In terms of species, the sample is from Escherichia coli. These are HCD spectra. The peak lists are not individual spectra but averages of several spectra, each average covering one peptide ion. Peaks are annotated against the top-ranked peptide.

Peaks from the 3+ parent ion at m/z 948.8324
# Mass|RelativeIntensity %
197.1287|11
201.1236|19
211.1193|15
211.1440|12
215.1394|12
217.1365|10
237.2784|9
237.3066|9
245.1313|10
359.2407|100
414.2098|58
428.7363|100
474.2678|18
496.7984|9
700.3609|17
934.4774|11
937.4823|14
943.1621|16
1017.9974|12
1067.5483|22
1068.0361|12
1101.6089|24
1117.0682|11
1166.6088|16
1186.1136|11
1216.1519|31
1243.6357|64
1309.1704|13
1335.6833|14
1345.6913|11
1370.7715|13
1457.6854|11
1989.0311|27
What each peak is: 359.2407 y3, 474.2678 y4, 700.3609 y6, 428.7363 y7++, 1017.9974 y17++, 1067.5483 y18++, 1117.0682 y19++, 1166.6088 y20++, 1216.1519 y21++, 1309.1704 y23++, 414.2098 b4, 1370.7715 b13, 937.4823 b17++, 1989.0311 b18, 1186.1136 b21++, 1243.6357 b22++, 1335.6833 b24++, 1457.6854 y12-NH3, 211.1193 b2-NH3, 496.7984 b10-H2O++, 943.1621 precursor-NH3+++, 201.1236 internal SI, 1068.0361 y18++ M+1
Match: ARADVVVVSIFVNPMQFDRPEDLAR [0.99]
Mods: none
Chemical formula: C126H202N36O37S